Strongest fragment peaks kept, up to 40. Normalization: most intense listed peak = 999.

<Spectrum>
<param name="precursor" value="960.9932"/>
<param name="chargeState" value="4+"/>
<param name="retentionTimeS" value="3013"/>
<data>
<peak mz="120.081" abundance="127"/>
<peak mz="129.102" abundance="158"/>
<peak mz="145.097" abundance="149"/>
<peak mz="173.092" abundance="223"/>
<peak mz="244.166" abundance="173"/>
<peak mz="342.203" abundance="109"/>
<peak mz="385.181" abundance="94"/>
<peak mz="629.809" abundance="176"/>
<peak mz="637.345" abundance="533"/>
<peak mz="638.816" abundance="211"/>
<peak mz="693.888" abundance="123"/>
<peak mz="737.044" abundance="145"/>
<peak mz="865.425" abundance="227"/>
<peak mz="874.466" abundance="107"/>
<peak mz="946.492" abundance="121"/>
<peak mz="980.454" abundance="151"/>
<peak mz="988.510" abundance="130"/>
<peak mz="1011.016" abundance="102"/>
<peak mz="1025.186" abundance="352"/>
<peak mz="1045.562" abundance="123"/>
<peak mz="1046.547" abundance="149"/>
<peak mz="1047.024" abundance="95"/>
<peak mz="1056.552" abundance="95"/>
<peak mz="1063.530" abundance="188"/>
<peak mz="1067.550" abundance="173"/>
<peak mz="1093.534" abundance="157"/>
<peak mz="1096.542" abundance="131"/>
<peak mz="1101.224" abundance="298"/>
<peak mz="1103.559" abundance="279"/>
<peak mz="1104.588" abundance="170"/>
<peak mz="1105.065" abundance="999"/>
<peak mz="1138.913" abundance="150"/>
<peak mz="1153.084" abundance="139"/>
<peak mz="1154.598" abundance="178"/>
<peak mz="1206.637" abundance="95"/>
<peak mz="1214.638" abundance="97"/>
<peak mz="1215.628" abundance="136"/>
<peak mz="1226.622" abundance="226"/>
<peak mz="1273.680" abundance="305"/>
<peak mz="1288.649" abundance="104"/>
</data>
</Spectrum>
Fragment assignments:
120.081	imm. F
129.102	y1-H2O
385.181	b4
629.809	b12-H2O 2+
638.816	b12 2+
946.492	y16 2+
1011.016	y17 2+
1046.547	y18 2+
1103.559	y19 2+
1153.084	y20 2+
1206.637	y10
1226.622	y21 2+
What it could be:
#1 NGNVVKEVYGDTIFVNAEINESLESELLKDLNM(ox)K | probable
Error: +7.8 ppm
Matched intensity: 24%
Source protein: Tungsten containing formylmethanofuran dehydrogenase, subunit A (fwdA, Q6LXU8)
Measured neutral mass: 3839.944 Da

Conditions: Species listed for the study: Nitratidesulfovibrio vulgaris str. Hildenborough and Methanococcus maripaludis S2. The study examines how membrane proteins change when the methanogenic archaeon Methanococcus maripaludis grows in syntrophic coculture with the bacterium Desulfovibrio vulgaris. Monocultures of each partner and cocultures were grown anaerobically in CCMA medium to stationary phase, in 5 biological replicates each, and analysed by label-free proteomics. Recorded for this sample: treatment: monoculture; material: whole cells; medium: CCMA medium, anaerobic, 37 °C; time: stationary phase. The proteins underwent trypsin digestion. MS/MS on Orbitrap Exploris 480, fragmentation by HCD.